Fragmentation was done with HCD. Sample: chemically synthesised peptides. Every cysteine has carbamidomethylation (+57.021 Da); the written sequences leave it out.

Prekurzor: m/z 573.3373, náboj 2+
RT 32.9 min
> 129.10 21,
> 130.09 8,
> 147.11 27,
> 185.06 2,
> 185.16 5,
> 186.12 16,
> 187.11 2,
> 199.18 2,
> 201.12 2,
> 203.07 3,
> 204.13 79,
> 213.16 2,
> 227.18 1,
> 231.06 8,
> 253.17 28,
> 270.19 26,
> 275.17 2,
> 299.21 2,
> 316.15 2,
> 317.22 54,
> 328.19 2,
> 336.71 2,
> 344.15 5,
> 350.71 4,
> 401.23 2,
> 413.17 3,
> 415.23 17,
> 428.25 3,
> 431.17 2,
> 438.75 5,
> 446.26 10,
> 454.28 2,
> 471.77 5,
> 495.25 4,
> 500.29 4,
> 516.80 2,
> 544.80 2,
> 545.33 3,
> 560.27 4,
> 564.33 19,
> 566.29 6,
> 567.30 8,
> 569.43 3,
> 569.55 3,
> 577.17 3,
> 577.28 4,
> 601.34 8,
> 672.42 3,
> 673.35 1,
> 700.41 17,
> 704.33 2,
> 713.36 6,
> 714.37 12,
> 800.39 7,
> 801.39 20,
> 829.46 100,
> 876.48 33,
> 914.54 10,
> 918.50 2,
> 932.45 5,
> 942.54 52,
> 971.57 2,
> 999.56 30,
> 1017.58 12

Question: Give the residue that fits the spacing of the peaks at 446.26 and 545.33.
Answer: Between the peaks lies a gap of 99.07, matching valine (V), for which the residue mass is 99.07.

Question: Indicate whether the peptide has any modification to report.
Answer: Modifications to report: none.

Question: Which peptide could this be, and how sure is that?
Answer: LRPSFVEIGK
Match confidence: 99%

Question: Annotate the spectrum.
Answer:
mz,ion
129.10,y1-H2O
130.09,y1-NH3
147.11,y1
186.12,y2-H2O
187.11,y2-NH3
204.13,y2
253.17,b2-NH3
270.19,b2
299.21,y3-H2O
317.22,y3
350.71,b6 2+
415.23,b7 2+
428.25,y4-H2O
438.75,y8 2+
446.26,y4
454.28,b4
471.77,b8 2+
500.29,b9 2+
516.80,y9 2+
545.33,y5
560.27,internal-PSFVE
564.33,p-H2O 2+
601.34,b5
672.42,a6
673.35,internal-PSFVEI
700.41,b6
829.46,b7
876.48,y8
942.54,b8
971.57,a9
999.56,b9